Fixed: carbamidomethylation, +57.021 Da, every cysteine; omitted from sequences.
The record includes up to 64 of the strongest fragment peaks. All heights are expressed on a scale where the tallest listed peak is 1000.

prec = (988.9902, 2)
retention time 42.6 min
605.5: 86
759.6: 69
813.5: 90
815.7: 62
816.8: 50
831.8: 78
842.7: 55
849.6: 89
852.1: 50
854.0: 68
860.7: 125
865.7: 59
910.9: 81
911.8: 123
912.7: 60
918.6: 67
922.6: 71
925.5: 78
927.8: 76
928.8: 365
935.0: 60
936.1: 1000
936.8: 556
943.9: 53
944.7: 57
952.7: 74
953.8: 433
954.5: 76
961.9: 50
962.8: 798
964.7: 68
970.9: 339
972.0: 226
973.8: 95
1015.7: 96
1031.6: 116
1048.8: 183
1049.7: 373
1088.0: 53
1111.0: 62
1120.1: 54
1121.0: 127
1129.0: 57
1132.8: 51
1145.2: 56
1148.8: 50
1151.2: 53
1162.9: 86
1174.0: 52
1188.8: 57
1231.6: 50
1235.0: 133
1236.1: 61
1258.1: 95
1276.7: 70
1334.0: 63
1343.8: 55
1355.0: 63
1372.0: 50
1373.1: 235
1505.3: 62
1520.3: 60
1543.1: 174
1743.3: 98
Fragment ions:
605.5 → y(6)+ or b(5)+
815.7 → b(7)+
849.6 → y(8)+
910.9 → b(8)-H2O+
911.8 → b(8)-NH3+
912.7 → b(8)-NH3+ isotope
928.8 → b(8)+
944.7 → y(9)-H2O+
962.8 → y(9)+
1015.7 → b(9)+
1031.6 → y(10)-H2O+
1049.7 → y(10)+
1111.0 → b(10)-H2O+
1129.0 → b(10)+
1162.9 → y(11)+
1258.1 → b(11)+
1373.1 → y(13)+ or b(12)+
1543.1 → b(14)+
1743.3 → b(16)+
First choice: LVDNYPIISIEDGLAETD - firm, 99%
Mods: none
Error: +1.6 ppm
Protein match: Enolase (eno, Q6MTZ2)
Measured neutral mass: 1975.966 Da
Order taken from the database: L1-I7, D12-L14, A15-E16, T17-D18

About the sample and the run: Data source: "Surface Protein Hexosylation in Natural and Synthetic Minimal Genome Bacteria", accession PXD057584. The study covers Mycoplasmoides genitalium G37 and Mycoplasma mycoides subsp. capri str. GM12. Stationary-phase cells grown in SP4 with maltose, PBS-washed, osmotically lysed, membranes pelleted at 36,000 x g; Rapigest, reduction/alkylation, trypsin/Lys-C digest, C18 cleanup; nanoLC C18 on Orbitrap Velos Pro, top-18 CID DDA. Conditions of this sample: strain: JCVI-Syn3A; material: membrane-enriched cell fraction; genotype: synthetic minimal genome; medium: SP4 medium with 3 mg/mL maltose; time: stationary phase; extract: trypsin/Lys-C digest, C18 cleanup. The digestion used trypsin. Spectra from LTQ Orbitrap Velos Pro. MS2 resolution: low (0.5 m/z tolerance).